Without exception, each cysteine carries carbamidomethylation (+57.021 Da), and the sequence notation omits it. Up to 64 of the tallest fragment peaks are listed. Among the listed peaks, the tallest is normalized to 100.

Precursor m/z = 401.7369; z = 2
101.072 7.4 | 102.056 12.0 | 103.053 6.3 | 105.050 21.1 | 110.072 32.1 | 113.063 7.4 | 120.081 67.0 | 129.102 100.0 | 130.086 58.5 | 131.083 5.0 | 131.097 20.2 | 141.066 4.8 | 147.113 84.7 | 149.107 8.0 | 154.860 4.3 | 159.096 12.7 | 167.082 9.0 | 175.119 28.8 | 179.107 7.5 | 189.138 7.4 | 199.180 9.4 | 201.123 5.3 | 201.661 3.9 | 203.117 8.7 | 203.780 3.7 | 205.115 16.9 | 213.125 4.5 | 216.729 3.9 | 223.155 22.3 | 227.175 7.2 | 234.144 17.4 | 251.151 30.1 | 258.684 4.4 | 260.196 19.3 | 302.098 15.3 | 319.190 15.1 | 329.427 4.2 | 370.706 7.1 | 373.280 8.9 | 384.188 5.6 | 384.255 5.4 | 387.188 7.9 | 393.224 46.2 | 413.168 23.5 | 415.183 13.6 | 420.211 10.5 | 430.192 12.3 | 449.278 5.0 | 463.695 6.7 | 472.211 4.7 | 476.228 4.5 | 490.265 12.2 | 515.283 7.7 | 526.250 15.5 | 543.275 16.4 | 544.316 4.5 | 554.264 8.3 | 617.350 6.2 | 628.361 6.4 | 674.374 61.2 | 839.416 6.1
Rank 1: KGEDILK (98%)
Modifications: none
Explained intensity: 50%
Bonds covered: 5 of 6
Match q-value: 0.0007
Observed mass: 801.459 Da
Peak annotations: immonium E at 102.056, y1-18 at 129.102, y1-17 at 130.086, y1 at 147.113, y2 at 260.196, int(GED) at 302.098, y3 at 373.280, precursor-17^2 at 393.224, b4-17 at 413.168, int(GEDI) at 415.183, b4 at 430.192, a5 at 515.283, b5-17 at 526.250, b5 at 543.275, y5 at 617.350, y6 at 674.374

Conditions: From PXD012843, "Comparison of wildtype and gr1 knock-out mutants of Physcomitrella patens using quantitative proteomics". The sample was obtained from Physcomitrium patens. Conditions of this sample: material: protonema; treatment: high light; time: 1 h; mixed genotypes: wild type background (plastid roGFP2 sensor line) and gr1 knockout. Enzymatic digestion was performed using trypsin. For these measurements the instrument was Q Exactive and fragmentation was done by HCD.